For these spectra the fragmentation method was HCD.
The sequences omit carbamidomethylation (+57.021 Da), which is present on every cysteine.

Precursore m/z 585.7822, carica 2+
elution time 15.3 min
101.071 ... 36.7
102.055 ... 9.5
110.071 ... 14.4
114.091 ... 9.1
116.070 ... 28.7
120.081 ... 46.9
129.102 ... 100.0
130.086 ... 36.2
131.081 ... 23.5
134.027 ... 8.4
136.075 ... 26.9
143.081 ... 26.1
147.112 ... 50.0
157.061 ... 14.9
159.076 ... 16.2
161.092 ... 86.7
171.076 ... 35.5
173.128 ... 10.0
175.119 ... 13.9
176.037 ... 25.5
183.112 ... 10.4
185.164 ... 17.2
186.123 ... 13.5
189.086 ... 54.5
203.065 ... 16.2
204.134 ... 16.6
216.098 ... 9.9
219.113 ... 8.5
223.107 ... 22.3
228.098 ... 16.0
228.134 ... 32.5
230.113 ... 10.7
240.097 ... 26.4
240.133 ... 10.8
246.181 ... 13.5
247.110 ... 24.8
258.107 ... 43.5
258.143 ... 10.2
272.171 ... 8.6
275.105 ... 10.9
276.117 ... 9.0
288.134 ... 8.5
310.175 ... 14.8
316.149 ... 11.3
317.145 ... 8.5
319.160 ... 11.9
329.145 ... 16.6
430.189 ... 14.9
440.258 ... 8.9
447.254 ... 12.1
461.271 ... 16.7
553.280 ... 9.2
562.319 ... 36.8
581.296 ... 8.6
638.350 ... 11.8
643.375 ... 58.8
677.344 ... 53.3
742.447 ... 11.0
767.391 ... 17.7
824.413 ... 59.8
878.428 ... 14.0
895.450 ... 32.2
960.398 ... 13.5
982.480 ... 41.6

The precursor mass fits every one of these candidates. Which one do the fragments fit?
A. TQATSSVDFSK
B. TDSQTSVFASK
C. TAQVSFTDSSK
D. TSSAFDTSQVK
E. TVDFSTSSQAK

Selected: D, TSSAFDTSQVK.

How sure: very likely
Peak labels: y1-H2O = 129.102, a2 = 161.092, y7 = 824.413, b2 = 189.086, y6 = 677.344, y1 = 147.112, immonium F = 120.081, b3-H2O = 258.107, y9 = 982.480, y5 = 562.319, immonium Q = 101.071, y1-NH3 = 130.086, b2-H2O = 171.076, int QV = 228.134, y8 = 895.450, int SA-CO = 131.081, y4 = 461.271, b4-H2O = 329.145, int SA = 159.076, y8-NH3 = 878.428, y2 = 246.181, int SQ = 216.098, b3 = 276.117, int TSQ = 317.145, int AF = 219.113